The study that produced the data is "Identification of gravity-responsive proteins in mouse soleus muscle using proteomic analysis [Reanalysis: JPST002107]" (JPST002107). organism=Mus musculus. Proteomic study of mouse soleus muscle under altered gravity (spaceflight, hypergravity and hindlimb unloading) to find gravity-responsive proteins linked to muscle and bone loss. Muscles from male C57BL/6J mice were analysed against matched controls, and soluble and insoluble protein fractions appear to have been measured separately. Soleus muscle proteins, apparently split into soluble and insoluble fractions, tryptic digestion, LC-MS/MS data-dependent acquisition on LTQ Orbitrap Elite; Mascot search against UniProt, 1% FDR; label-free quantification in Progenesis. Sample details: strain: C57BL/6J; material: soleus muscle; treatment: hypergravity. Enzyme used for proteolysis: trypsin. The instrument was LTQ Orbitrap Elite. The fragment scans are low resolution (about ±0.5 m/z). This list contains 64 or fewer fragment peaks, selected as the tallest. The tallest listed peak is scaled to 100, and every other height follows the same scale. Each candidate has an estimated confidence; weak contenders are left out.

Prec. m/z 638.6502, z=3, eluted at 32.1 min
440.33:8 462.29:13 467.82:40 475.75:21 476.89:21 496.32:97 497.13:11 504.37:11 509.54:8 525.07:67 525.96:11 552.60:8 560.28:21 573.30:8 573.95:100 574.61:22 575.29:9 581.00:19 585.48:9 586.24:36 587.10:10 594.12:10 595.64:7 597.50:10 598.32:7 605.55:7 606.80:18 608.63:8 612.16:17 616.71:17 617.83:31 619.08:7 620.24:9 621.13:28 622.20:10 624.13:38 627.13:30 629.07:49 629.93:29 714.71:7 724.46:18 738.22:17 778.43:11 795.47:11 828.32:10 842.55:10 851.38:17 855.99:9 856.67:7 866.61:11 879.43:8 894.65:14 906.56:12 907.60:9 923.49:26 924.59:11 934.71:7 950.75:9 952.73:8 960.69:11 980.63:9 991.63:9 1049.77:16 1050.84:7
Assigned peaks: 440.33 is y3, 525.07 is b11^2, 560.28 is b12^2, 574.61 is y11^2, 616.71 is b13^2, 778.43 is y7-NH3, 795.47 is y7, 866.61 is y8
Matches:
  DAEPGEPASPPALANGH[Carbamidomethyl]VK - 0.10
  [Carbamidomethyl]-DAEPGEPASPPALANGHVK - 0.05
  DAE[Carbamidomethyl]PGEPASPPALANGHVK - 0.05
  D[Carbamidomethyl]AEPGEPASPPALANGHVK - 0.05
  anything else - 0.75
Same sequence; the site is what is uncertain.